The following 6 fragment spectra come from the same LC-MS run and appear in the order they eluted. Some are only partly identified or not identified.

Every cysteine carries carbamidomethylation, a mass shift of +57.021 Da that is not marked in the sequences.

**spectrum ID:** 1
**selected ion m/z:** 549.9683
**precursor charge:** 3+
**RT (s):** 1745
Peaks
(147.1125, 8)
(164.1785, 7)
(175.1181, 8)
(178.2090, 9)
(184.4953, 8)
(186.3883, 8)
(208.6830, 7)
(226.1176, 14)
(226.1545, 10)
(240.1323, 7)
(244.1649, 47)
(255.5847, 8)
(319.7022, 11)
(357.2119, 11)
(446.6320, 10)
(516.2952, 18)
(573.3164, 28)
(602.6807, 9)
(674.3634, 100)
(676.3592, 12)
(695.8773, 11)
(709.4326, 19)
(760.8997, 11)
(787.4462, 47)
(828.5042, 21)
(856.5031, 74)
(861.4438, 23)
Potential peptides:
#1 KEVFDNKITGPIMR (prob. 0.99)
Labelled peaks: 175.1181 [y1], 240.1323 [b2-H2O], 357.2119 [b3], 516.2952 [y4], 573.3164 [y5], 674.3634 [y6], 695.8773 [y12^2], 787.4462 [y7], 861.4438 [b7]

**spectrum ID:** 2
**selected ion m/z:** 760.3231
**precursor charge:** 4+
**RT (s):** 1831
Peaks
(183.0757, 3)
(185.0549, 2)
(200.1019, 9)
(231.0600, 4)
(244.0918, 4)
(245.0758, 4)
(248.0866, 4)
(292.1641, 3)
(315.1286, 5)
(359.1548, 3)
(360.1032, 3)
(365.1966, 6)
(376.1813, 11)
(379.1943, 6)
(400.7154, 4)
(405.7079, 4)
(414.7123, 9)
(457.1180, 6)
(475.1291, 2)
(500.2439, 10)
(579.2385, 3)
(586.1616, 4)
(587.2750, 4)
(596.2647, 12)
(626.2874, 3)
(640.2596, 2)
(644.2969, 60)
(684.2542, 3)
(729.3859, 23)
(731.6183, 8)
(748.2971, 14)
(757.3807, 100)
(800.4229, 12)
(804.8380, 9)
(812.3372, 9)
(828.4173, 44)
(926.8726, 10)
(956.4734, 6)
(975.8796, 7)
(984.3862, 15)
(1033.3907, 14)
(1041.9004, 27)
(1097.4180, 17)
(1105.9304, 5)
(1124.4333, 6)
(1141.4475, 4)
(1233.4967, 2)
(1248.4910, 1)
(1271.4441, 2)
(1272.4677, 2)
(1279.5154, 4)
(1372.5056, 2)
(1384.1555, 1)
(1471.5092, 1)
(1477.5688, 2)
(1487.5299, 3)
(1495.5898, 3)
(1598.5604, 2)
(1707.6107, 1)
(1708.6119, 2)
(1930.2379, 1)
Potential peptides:
#1 DRIDSGLAQDDDELSEHTNDTDGYKND (prob. 0.99)
Labelled peaks: 200.1019 [int AQ], 231.0600 [y2-NH3], 244.0918 [int QD], 245.0758 [int DE], 248.0866 [y2], 292.1641 [int YK], 315.1286 [int AQD], 359.1548 [y3-NH3], 360.1032 [int DDE], 376.1813 [y3], 379.1943 [b7^2], 405.7079 [b8-H2O^2], 414.7123 [b8^2], 475.1291 [int DDDE], 500.2439 [b4], 579.2385 [y5-NH3], 587.2750 [b5], 596.2647 [y5], 626.2874 [b6-H2O], 640.2596 [y11^2], 644.2969 [b6], 729.3859 [a7], 748.2971 [y13^2], 757.3807 [b7], 800.4229 [a8], 804.8380 [y14^2], 812.3372 [y7], 828.4173 [b8], 926.8726 [y16^2], 956.4734 [b9], 975.8796 [y17-NH3^2], 984.3862 [y17^2], 1033.3907 [y18-NH3^2], 1041.9004 [y18^2], 1097.4180 [y19-NH3^2], 1105.9304 [y19^2], 1141.4475 [y20^2], 1279.5154 [y11], 1477.5688 [y13-H2O], 1495.5898 [y13]

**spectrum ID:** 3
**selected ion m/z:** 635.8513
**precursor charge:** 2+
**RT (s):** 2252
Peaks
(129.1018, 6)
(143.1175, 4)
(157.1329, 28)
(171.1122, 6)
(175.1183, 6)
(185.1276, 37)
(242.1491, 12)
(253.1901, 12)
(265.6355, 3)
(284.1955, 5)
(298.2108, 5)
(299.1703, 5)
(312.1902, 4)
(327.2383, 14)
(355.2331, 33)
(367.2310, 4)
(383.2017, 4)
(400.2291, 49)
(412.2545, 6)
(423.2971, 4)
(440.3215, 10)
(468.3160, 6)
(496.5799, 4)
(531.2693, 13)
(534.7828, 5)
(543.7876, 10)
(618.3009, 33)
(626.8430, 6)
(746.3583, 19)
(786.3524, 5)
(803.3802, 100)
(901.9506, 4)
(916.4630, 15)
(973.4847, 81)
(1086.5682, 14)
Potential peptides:
#1 ALIGLGQSMPQR (prob. 0.99)
Labelled peaks: 143.1175 [int IG-CO], 157.1329 [a2], 171.1122 [int IG], 175.1183 [y1], 185.1276 [b2], 284.1955 [int LIG], 298.2108 [b3], 299.1703 [int LGQ], 327.2383 [a4], 355.2331 [b4], 383.2017 [y3-NH3], 400.2291 [y3], 440.3215 [a5], 468.3160 [b5], 531.2693 [y4], 534.7828 [y10-H2O^2], 543.7876 [y10^2], 618.3009 [y5], 626.8430 [precursor-H2O^2], 746.3583 [y6], 786.3524 [y7-NH3], 803.3802 [y7], 916.4630 [y8], 973.4847 [y9], 1086.5682 [y10]

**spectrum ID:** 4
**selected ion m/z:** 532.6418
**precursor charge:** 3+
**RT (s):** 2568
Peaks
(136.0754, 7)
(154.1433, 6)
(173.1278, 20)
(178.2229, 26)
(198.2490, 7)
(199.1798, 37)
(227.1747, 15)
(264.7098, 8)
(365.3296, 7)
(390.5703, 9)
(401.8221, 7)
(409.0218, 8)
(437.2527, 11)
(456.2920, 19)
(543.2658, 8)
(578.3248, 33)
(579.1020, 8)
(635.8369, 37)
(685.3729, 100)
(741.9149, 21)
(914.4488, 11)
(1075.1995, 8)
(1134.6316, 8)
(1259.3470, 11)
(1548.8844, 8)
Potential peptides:
#1 LLVDSVERIDAPIR (prob. 0.90)
Labelled peaks: 199.1798 [a2], 227.1747 [b2], 456.2920 [y4], 578.3248 [y10^2], 635.8369 [y11^2], 685.3729 [y12^2], 741.9149 [y13^2]

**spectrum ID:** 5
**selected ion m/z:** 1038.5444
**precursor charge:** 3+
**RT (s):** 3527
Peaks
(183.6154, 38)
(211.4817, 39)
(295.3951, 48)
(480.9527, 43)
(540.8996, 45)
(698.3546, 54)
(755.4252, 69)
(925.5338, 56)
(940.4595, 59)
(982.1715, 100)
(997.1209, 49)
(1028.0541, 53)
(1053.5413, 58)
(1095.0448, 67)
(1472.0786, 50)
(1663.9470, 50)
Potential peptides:
#1 VAPSITEKVPLMGADGYFALINQTEHVGR (prob. 0.60)
Labelled peaks: 698.3546 [y6], 925.5338 [b9], 940.4595 [y8], 1053.5413 [y9], 1095.0448 [y20^2]

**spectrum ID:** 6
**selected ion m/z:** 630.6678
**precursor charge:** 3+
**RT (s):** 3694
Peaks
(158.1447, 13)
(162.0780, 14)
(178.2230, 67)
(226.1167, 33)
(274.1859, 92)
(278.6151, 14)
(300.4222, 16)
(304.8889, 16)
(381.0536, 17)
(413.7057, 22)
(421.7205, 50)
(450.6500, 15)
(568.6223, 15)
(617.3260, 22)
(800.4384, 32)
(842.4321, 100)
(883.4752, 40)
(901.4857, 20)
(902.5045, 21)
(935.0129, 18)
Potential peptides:
#1 LAAHFFLTFPQLDDVR (prob. 0.90)
Labelled peaks: 226.1167 [int PQ], 274.1859 [y2], 421.7205 [y7^2], 617.3260 [y5], 800.4384 [b7], 842.4321 [y7], 883.4752 [b8-H2O], 901.4857 [b8]

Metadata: Sample source (organism): Mycolicibacterium smegmatis. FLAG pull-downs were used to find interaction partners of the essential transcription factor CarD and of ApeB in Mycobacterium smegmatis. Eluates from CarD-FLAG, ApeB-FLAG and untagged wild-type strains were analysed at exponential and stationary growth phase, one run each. Recorded for this sample: material: cells; genotype: wild type (untagged); time: stationary phase (24 h); medium: Middlebrook 7H9 with 0.2% glycerol and 0.05% Tween 80; extract: anti-FLAG immunoprecipitation eluate. The proteins underwent trypsin digestion. Instrument: Orbitrap Fusion Lumos (fragmentation by HCD).